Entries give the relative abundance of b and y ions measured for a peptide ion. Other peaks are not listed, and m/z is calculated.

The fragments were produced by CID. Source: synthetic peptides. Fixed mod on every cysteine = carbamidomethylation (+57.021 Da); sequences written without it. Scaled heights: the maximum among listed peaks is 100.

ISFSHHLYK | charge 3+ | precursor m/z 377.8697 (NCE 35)
    {147.113, 1} y1+
    {201.123, 7} b2+
    {212.134, 1} y3++
    {280.663, 3} y4++
    {286.645, 1} b5++
    {310.176, 1} y2+
    {348.192, 1} b3+
    {349.193, 1} y5++
    {355.174, 1} b6++
    {392.709, 4} y6++
    {411.716, 1} b7++
    {423.260, 1} y3+
    {435.224, 1} b4+
    {466.243, 65} y7++
    {493.248, 2} b8++
    {509.759, 100} y8++
    {560.319, 1} y4+
    {572.283, 1} b5+
    {697.378, 1} y5+
    {709.342, 1} b6+
    {784.410, 1} y6+
    {822.426, 1} b7+
    {931.478, 1} y7+

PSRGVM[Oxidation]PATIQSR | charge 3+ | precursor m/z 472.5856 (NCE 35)
    {171.100, 1} b3++
    {175.119, 2} y1+
    {185.092, 1} b2+
    {195.608, 1} y3++
    {249.145, 3} b5++
    {252.150, 2} y4++
    {262.151, 3} y2+
    {302.674, 2} y5++
    {322.663, 76} b6++
    {338.193, 1} y6++
    {341.193, 2} b3+
    {371.189, 16} b7++
    {386.719, 31} y7++
    {390.210, 15} y3+
    {398.215, 2} b4+
    {406.708, 84} b8++
    {457.232, 20} b9++
    {460.237, 12} y8++
    {497.283, 8} b5+
    {503.294, 22} y4+
    {513.774, 3} b10++
    {577.803, 3} b11++
    {604.341, 100} y5+
    {616.332, 5} y11++
    {621.319, 1} b12++
    {644.318, 33} b6+
    {659.848, 7} y12++
    {675.378, 5} y6+
    {741.371, 1} b7+
    {772.431, 39} y7+
    {812.408, 2} b8+
    {913.456, 1} b9+
    {919.467, 1} y8+
    {1026.540, 1} b10+
    {1075.556, 1} y10+

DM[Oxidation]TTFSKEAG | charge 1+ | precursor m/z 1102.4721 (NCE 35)
    {364.117, 1} b3+
    {404.214, 8} y4+
    {465.165, 3} b4+
    {491.246, 18} y5+
    {612.233, 7} b5+
    {638.314, 13} y6+
    {699.265, 13} b6+
    {739.362, 10} y7+
    {827.360, 15} b7+
    {840.410, 12} y8+
    {956.403, 96} b8+
    {987.445, 71} y9+
    {1027.440, 100} b9+

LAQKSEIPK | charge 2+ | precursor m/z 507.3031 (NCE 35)
    {147.113, 2} y1+
    {185.128, 5} b2+
    {221.145, 1} b4++
    {244.166, 59} y2+
    {287.166, 1} y5++
    {313.187, 7} b3+
    {329.182, 1} b6++
    {351.213, 1} y6++
    {357.250, 15} y3+
    {385.724, 1} b7++
    {415.243, 15} y7++
    {434.250, 3} b8++
    {441.282, 6} b4+
    {450.761, 31} y8++
    {486.292, 11} y4+
    {528.314, 4} b5+
    {573.324, 27} y5+
    {657.357, 18} b6+
    {701.419, 23} y6+
    {770.441, 100} b7+
    {829.478, 13} y7+
    {867.493, 4} b8+
    {900.515, 2} y8+

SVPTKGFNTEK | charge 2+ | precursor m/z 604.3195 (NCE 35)
    {187.108, 1} b2+
    {257.155, 1} b5++
    {276.155, 1} y2+
    {284.160, 1} b3+
    {319.661, 1} y5++
    {348.172, 1} y6++
    {359.200, 1} b7++
    {377.203, 1} y3+
    {385.208, 1} b4+
    {412.219, 1} y7++
    {416.222, 1} b8++
    {462.743, 1} y8++
    {491.246, 1} y4+
    {511.269, 100} y9++
    {513.303, 1} b5+
    {531.267, 1} b10++
    {560.803, 1} y10++
    {570.325, 1} b6+
    {638.314, 1} y5+
    {695.336, 6} y6+
    {717.393, 1} b7+
    {823.431, 2} y7+
    {831.436, 1} b8+
    {924.479, 1} y8+
    {932.484, 1} b9+
    {1021.531, 8} y9+
    {1061.526, 1} b10+
    {1120.600, 1} y10+

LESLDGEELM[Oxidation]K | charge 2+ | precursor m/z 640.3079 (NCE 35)
    {243.134, 29} b2+
    {294.148, 6} y2+
    {330.166, 11} b3+
    {361.673, 1} y6++
    {407.232, 7} y3+
    {419.187, 1} y7++
    {443.250, 4} b4+
    {475.729, 1} y8++
    {519.245, 10} y9++
    {536.275, 17} y4+
    {558.277, 21} b5+
    {583.766, 5} y10++
    {615.298, 2} b6+
    {665.317, 5} y5+
    {722.339, 47} y6+
    {744.341, 4} b7+
    {837.366, 59} y7+
    {873.384, 4} b8+
    {950.450, 16} y8+
    {986.468, 3} b9+
    {1037.482, 100} y9+
    {1133.503, 7} b10+
    {1166.525, 3} y10+